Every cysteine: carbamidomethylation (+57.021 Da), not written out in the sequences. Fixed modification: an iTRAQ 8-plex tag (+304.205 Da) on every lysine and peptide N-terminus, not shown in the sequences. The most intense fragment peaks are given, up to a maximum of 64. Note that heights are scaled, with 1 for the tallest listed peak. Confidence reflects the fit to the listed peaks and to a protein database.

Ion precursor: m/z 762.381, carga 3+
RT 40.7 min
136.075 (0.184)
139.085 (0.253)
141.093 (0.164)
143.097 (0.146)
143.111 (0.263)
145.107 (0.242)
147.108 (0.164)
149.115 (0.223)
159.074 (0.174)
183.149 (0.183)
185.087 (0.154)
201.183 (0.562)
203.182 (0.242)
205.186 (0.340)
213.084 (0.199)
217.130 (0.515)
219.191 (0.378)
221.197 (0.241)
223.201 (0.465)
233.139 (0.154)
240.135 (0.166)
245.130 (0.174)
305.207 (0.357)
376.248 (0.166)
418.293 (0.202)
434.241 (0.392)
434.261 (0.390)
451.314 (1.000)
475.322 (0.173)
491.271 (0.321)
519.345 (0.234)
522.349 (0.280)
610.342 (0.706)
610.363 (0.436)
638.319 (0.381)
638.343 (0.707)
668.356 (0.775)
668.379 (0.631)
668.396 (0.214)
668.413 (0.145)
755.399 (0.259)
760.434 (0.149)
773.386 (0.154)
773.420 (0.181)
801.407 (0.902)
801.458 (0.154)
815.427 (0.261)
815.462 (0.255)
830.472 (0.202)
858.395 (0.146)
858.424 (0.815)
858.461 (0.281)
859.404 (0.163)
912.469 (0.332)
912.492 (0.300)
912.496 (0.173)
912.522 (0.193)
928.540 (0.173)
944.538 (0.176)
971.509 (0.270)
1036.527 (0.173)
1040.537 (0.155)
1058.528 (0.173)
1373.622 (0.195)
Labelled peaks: 451.314 (y(1) +K) | 668.379 (y(3) +GC) | 815.427 (y(4) +F) | 912.492 (y(5) +P) | 434.261 (b(1) +E) | 491.271 (b(2) +G) | 638.343 (b(3) +F) | 801.407 (b(4) +Y) | 858.424 (b(5) +G) | 971.509 (b(6) +L) | 1058.528 (b(7) +S) | 1373.622 (b(10) +AED) | 1040.537 (b(7)-H2O) | 610.342 (a(3)) | 136.075 (Y immonium)
Top candidate: EGFYGLSAEDPFGCK, probability 99%
Modified residues: only the fixed ones
Elemental formula: C89[13C]14H153N23[15N]2O31S
Monoisotopic mass: 2284.1295 Da
Explained intensity: 36%
Organism: Felis catus
Measured neutral mass: 2284.121 Da
Stretches of unproven order: A8-D10, G13-C14

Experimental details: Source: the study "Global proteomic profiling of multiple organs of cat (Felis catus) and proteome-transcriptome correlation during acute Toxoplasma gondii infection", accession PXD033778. Source organism: Felis catus. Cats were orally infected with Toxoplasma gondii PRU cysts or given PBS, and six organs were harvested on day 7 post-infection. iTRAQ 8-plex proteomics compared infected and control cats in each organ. Sample conditions: time: 7 days post-infection. Digestion protease: trypsin. What were the spectra measured on? TripleTOF 5600.